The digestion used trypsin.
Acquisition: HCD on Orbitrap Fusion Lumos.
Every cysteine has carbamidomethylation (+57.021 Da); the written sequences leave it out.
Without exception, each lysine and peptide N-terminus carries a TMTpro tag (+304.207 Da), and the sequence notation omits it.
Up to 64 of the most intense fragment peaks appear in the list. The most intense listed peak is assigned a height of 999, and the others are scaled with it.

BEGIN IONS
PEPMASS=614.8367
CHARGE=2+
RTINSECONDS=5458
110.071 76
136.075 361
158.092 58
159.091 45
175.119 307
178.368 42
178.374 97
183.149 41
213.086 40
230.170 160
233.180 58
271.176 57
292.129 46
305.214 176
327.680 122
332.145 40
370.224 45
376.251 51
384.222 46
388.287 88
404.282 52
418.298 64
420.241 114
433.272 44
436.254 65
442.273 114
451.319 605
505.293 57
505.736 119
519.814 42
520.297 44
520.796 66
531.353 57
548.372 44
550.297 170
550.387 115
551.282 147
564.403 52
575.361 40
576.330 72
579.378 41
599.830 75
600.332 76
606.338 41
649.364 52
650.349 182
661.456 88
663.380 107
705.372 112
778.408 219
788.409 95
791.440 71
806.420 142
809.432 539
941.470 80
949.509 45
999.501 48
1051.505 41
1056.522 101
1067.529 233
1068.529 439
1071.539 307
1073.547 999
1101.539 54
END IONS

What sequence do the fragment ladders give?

Since the precursor at m/z 614.8367 has charge 2+, its neutral mass is 1227.659 Da.

b fragments, read from the N-terminus, starting with one proton (1.007):
b1 420.241: +419.234 = D with the terminal +304.21
b2 551.282: +131.041 = M
b3 650.349: +99.067 = V
b4 778.408: +128.059 = Q
b5 941.470: +163.062 = Y
From the last b ion to the whole peptide (MH+, less water): 269.19 = possibly L/I + R

Reading, N- to C-terminus: DMVQY[269.19 Da] (unresolved stretches are given as masses).

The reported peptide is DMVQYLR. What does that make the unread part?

269.19 = LR (calculated 269.185)
The whole peptide comes to 1227.661 Da, against 1227.659 measured.

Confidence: 99%
Fragment assignments: 175.119 -> y1 | 809.432 -> y6 | 420.241 -> b1 | 551.282 -> b2 | 650.349 -> b3 | 778.408 -> b4 | 941.470 -> b5 | 158.092 -> y1-NH3 | 271.176 -> y2-NH3 | 136.075 -> imm Y | 305.214 -> cleaved tag